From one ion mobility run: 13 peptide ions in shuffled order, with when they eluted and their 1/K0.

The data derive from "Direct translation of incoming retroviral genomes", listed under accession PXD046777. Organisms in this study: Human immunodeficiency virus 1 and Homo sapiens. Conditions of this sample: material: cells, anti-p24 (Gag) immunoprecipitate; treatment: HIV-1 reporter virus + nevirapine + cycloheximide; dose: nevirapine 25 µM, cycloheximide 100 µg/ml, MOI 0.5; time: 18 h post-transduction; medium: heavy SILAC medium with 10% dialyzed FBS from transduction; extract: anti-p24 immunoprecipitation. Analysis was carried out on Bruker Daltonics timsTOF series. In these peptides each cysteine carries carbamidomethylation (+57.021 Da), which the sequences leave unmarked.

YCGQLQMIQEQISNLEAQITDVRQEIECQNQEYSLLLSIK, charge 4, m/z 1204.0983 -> 1/K0 1.041, RT 41.8 min
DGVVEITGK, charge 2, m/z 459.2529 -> 1/K0 0.781, RT 12.7 min
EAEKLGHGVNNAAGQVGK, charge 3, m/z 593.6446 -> 1/K0 0.830, RT 5.6 min
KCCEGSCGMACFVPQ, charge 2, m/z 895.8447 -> 1/K0 1.090, RT 19.1 min
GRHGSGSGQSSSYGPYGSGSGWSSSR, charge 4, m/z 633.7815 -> 1/K0 0.821, RT 8.2 min
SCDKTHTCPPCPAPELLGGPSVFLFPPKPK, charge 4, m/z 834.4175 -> 1/K0 1.113, RT 29.7 min
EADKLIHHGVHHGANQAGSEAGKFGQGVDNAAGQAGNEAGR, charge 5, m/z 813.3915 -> 1/K0 1.006, RT 9.8 min
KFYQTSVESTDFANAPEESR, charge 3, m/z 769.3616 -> 1/K0 0.928, RT 16.3 min
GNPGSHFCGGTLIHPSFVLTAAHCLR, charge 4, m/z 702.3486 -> 1/K0 0.991, RT 25.4 min
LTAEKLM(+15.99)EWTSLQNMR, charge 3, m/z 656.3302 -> 1/K0 0.907, RT 24.8 min
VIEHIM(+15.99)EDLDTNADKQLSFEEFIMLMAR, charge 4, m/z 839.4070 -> 1/K0 0.930, RT 38.4 min
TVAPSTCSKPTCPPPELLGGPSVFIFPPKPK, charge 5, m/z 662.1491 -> 1/K0 0.954, RT 21.0 min
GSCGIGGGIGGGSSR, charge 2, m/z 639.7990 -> 1/K0 0.930, RT 8.2 min